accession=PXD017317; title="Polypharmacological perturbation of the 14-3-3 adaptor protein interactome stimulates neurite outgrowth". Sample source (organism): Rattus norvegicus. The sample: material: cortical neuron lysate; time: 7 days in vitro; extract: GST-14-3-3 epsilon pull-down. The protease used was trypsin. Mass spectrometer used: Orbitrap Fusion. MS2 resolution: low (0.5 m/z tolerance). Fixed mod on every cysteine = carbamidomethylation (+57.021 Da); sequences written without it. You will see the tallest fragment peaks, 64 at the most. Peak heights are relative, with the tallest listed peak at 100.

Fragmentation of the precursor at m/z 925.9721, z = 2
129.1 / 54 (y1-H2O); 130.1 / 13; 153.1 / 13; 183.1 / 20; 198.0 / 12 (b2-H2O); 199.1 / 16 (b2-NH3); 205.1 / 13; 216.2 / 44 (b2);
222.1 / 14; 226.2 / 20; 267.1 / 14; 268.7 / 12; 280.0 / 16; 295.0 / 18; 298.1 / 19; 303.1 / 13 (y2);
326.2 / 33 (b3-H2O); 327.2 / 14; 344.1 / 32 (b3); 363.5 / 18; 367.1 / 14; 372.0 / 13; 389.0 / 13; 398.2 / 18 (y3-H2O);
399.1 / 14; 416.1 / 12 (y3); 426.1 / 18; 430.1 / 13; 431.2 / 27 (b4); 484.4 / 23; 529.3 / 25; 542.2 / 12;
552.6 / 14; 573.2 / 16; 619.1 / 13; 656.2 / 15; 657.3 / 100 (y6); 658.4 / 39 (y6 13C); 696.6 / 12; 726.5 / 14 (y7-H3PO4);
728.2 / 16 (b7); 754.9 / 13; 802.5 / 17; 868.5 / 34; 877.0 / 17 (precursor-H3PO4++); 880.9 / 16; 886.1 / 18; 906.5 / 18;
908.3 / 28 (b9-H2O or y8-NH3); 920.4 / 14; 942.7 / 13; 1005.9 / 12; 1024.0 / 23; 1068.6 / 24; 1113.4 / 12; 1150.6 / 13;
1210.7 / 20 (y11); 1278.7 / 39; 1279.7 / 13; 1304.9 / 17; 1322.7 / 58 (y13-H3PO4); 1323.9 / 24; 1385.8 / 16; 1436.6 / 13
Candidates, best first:
#1 SKQSPISTPTS(+79.97)PGSLRK (leaning)
#2 SKQSPIST(+79.97)PTSPGSLRK (doubtful)
Positional isomers that this scan does not fully resolve.
Measured neutral mass: 1849.930 Da